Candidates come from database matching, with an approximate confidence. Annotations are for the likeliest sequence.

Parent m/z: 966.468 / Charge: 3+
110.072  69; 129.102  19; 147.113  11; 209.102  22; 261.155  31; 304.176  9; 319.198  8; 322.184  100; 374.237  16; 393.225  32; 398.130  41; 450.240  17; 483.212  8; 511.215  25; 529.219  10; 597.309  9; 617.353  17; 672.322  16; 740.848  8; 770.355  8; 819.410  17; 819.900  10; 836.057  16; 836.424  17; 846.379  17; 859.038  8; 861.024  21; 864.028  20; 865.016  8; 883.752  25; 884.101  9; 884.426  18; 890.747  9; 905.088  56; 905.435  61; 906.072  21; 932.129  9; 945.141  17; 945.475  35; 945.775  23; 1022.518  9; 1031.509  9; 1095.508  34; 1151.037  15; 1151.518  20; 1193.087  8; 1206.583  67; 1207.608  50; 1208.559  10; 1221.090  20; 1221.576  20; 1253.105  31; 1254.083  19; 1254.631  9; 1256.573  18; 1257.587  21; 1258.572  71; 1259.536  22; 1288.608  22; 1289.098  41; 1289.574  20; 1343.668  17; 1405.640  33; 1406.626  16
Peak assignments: 147.11 (y1) | 319.20 (y3) | 1206.58 (y11) | 1343.67 (y12) | 672.32 (y12++) | 740.85 (y13++) | 819.90 (y15++) | 1151.04 (y21++) | 1253.11 (y23++) | 1288.61 (y24++) | 905.09 (y25+++) | 322.18 (b3) | 393.23 (b4) | 450.24 (b5) | 597.31 (b6) | 1031.51 (b10) | 129.10 (y1-H2O) | 1221.09 (y23-CH4SO++) | 304.18 (b3-H2O) | 945.14 (precursor-CH4SO+++) | 110.07 (H immonium) | 945.48 (precursor-CH4SO+++ iso1)
Best match: AIHAGFTSVM[Oxidation]IDASHHPFEENVATTAK
Conf.: 90%
Other contenders: none
Monoisotopic mass: 2896.3814 Da
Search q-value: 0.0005
Protein: Probable fructose-bisphosphate aldolase (fbaA, P13243)
Precursor neutral mass: 2896.382 Da

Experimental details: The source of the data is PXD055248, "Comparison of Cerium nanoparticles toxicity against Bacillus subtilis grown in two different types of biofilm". Sample: Bacillus subtilis. Recorded for this sample: strain: NCIB3610. Digestion protease: trypsin. The mass spectrometer used for acquisition was Q Exactive.